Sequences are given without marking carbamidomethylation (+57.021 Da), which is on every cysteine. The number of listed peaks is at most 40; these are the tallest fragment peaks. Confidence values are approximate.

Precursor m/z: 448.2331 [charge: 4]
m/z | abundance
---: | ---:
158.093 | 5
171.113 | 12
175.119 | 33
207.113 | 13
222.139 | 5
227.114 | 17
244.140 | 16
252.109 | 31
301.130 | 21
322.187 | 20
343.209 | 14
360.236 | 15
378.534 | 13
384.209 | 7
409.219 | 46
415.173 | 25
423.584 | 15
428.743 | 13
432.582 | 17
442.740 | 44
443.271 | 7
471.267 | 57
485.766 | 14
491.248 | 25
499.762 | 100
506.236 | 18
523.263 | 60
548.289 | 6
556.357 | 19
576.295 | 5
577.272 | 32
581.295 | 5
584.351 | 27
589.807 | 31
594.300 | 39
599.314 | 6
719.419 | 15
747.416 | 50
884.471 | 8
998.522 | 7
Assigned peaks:
m/z 175.119: y1
m/z 322.187: y2
m/z 409.219: y3
m/z 523.263: y4
m/z 594.300: y5
m/z 244.140: b2
m/z 343.209: b3
m/z 471.267: b4
m/z 584.351: b5
m/z 747.416: b6
m/z 884.471: b7
m/z 442.740: b7 2+
m/z 998.522: b8
m/z 499.762: b8 2+
m/z 548.289: b9 2+
m/z 158.093: y1-NH3
m/z 506.236: y4-NH3
m/z 576.295: y5-H2O
m/z 577.272: y5-NH3
m/z 227.114: b2-NH3
m/z 491.248: b8-NH3 2+
m/z 589.807: b10-H2O 2+
m/z 443.271: a4
m/z 556.357: a5
m/z 719.419: a6
m/z 252.109: internal HN
m/z 301.130: internal YH
m/z 415.173: internal YHN
Sequence: SRVQIYHNPTANSFR
Probability: 99%
PTMs: none
Formula: C78H120N26O23
Calculated monoisotopic mass: 1788.9020 Da
Precursor error: +0.7 ppm
Bonds covered: 13 of 14
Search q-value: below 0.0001
Source protein: Vasodilator-stimulated phosphoprotein (Vasp, P70460)
Protein's organism: Mus musculus
Neutral mass: 1788.903 Da
Order taken from the database: S1-R2

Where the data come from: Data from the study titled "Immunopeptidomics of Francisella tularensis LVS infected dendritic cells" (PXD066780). The analysis was done without digesting the sample with a protease. The instrument in this experiment was Q Exactive.